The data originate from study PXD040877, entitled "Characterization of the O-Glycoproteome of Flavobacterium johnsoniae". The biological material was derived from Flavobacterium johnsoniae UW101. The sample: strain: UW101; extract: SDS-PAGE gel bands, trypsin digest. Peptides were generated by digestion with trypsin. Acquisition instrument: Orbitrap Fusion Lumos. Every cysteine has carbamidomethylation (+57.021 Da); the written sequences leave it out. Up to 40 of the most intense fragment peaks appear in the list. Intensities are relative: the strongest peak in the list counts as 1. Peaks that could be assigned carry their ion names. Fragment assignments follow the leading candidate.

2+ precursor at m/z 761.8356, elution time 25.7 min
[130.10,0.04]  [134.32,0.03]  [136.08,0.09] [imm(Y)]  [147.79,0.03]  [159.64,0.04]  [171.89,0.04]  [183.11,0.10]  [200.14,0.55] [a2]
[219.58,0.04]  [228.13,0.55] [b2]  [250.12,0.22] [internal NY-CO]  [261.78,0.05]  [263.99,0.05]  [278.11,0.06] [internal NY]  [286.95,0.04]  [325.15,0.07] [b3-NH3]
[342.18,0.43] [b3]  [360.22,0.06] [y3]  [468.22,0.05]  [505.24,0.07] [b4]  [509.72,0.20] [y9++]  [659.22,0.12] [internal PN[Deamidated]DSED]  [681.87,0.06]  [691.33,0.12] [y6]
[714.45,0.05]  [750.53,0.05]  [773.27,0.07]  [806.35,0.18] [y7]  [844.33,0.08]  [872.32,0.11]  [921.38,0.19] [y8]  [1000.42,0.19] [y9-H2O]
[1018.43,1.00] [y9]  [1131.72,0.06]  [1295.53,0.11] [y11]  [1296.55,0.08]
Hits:
1) NINYPN[Deamidated]DSEDNVK, probability 0.99
Elemental formula: C63H95N17O27
Share of listed intensity explained: 80%
Source protein: Peptidase families S8 and S53, subtilisin, kexin, sedolisin (Fjoh_1190, A5FKP7)
Residues: 393-405
Species: Flavobacterium johnsoniae
Order not fixed by the main ion series: N1-I2, S8-D10, N11-K13